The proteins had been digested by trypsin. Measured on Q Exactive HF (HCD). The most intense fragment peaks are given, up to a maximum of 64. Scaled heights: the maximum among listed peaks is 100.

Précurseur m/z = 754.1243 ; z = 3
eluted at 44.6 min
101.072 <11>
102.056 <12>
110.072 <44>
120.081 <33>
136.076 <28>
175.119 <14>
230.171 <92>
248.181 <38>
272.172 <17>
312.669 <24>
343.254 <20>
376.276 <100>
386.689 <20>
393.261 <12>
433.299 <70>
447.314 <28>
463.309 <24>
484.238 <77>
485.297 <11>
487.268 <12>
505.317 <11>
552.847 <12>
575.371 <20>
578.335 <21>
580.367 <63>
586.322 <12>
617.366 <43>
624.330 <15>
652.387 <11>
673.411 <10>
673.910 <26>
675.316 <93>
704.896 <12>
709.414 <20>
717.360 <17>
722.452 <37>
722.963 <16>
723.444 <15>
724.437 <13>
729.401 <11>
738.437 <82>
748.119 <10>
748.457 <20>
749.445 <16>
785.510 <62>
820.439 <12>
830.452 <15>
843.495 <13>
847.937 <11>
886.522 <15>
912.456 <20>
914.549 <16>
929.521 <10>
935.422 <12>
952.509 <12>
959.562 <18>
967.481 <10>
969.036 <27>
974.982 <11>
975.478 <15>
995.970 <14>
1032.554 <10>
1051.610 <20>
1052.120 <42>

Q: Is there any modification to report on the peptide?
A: Yes, namely a TMT 6/10/11-plex tag on the N-terminus, a TMT 6/10/11-plex tag on K4 and a TMT 6/10/11-plex tag on K13.

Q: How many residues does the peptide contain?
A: 13 amino acid residues.

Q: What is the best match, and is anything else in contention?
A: [TMT6plex]-IFQK[TMT6plex]EEIEPLQAK[TMT6plex]
Certainty: very high, 99%

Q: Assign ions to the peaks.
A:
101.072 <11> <imm Q>
102.056 <12> <imm E>
110.072 <44> <n/a>
120.081 <33> <imm F>
136.076 <28> <n/a>
175.119 <14> <n/a>
230.171 <92> <whole tag>
248.181 <38> <n/a>
272.172 <17> <n/a>
312.669 <24> <n/a>
343.254 <20> <b1+>
376.276 <100> <y1+>
386.689 <20> <n/a>
393.261 <12> <y5++>
433.299 <70> <n/a>
447.314 <28> <y2+>
463.309 <24> <n/a>
484.238 <77> <n/a>
485.297 <11> <n/a>
487.268 <12> <n/a>
505.317 <11> <y7-H2O++>
552.847 <12> <b5++>
575.371 <20> <y3+>
578.335 <21> <n/a>
580.367 <63> <n/a>
586.322 <12> <n/a>
617.366 <43> <b6++>
624.330 <15> <n/a>
652.387 <11> <n/a>
673.411 <10> <n/a>
673.910 <26> <b7++>
675.316 <93> <n/a>
704.896 <12> <n/a>
709.414 <20> <n/a>
717.360 <17> <n/a>
722.452 <37> <n/a>
722.963 <16> <n/a>
723.444 <15> <n/a>
724.437 <13> <n/a>
729.401 <11> <n/a>
738.437 <82> <b8++>
748.119 <10> <parent-H2O+++>
748.457 <20> <parent-NH3+++>
749.445 <16> <n/a>
785.510 <62> <y5+>
820.439 <12> <n/a>
830.452 <15> <n/a>
843.495 <13> <b10++>
847.937 <11> <n/a>
886.522 <15> <n/a>
912.456 <20> <n/a>
914.549 <16> <y6+>
929.521 <10> <n/a>
935.422 <12> <n/a>
952.509 <12> <n/a>
959.562 <18> <y12++>
967.481 <10> <n/a>
969.036 <27> <n/a>
974.982 <11> <n/a>
975.478 <15> <n/a>
995.970 <14> <n/a>
1032.554 <10> <n/a>
1051.610 <20> <n/a>
1052.120 <42> <n/a>

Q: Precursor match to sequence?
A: From the calculated m/z, 754.1222, an error of +2.8 ppm follows.

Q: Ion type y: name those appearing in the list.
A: y1, y2, y3, y5, y6 and y12.

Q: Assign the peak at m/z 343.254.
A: At m/z 343.254 the ion is b1+, which denotes the first residue (I), charge 1+.

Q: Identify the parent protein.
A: Dystonin (Dst, A0A8I5ZQD4), residues 5419 to 5431 (other genes whose proteins hold it: 1).